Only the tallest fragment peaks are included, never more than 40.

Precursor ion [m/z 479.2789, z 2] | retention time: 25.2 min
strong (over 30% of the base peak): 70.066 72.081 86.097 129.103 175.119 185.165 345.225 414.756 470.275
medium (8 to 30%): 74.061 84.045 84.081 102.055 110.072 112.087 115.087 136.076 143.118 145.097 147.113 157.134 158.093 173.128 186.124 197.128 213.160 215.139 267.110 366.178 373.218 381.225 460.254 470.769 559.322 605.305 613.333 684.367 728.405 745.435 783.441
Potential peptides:
1) EIRVDAVR 99%
Elemental formula: C40H72N14O13
Theoretical neutral mass: 956.5403 Da
Bonds covered: 6 of 7
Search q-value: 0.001
Taxon: Streptomyces peucetius
Observed mass: 956.543 Da
Residues the ladder does not order: I2-R3
Assigned peaks: 72.081 -> imm(V), 84.045 -> imm(E-H2O), 86.097 -> imm(L/I), 102.055 -> a1, 112.087 -> imm(R-NH3), 158.093 -> y1-NH3, 175.119 -> y1, 215.139 -> a2, 345.225 -> y3, 381.225 -> b3-H2O, 414.756 -> y7++, 460.254 -> y4, 470.275 -> p-H2O++, 470.769 -> p-NH3++, 559.322 -> y5, 613.333 -> b5, 684.367 -> b6, 783.441 -> b7

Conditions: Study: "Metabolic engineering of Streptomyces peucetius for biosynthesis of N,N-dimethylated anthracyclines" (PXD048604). In terms of species, the sample is from Streptomyces peucetius subsp. caesius. The peptides come from proteins digested with trypsin. The peptide ions were fragmented by HCD; the mass spectrometer was Q Exactive HF.